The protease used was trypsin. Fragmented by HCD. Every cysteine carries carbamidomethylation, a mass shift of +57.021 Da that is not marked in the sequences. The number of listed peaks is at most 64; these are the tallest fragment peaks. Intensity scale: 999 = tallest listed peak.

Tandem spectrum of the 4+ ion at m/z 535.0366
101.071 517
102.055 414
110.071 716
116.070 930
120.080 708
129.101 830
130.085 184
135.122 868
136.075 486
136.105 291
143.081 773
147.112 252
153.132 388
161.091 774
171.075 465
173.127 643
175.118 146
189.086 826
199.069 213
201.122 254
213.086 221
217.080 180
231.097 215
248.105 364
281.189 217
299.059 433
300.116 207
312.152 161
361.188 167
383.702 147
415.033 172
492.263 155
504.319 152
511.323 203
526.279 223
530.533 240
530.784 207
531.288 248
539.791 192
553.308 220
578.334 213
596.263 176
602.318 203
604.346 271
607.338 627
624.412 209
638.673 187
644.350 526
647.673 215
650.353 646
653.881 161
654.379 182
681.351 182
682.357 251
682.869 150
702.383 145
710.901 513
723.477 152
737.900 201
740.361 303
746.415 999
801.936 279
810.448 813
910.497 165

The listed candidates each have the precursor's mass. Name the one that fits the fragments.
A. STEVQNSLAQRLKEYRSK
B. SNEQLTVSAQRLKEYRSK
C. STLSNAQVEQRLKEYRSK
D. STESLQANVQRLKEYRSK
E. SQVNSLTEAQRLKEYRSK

Pick D, STESLQANVQRLKEYRSK.

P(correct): 0.99
Assignments: 746.42 (y12(2+)), 129.10 (y1-H2O), 189.09 (b2), 810.45 (y6), 161.09 (a2), 650.35 (y16(3+)), 173.13 (SL-CO internal), 607.34 (y15(3+)), 101.07 (immonium Q), 710.90 (y11(2+)), 136.08 (immonium Y), 171.08 (b2-H2O), 102.06 (immonium E), 801.94 (y13-NH3(2+)), 604.35 (y9(2+)), 201.12 (SL internal), 147.11 (y1), 682.36 (y5), 530.53 (p-H2O(4+)), 213.09 (TE-H2O internal), 553.31 (y4), 231.10 (TE internal), 199.07 (ES-H2O internal), 578.33 (y14(3+)), 300.12 (b3-H2O), 530.78 (p-NH3(4+)), 737.90 (y12-NH3(2+)), 130.09 (y1-NH3), 654.38 (y10(2+) iso1), 217.08 (ES internal), 910.50 (y15(2+)), 653.88 (y10(2+)), 702.38 (y11-NH3(2+))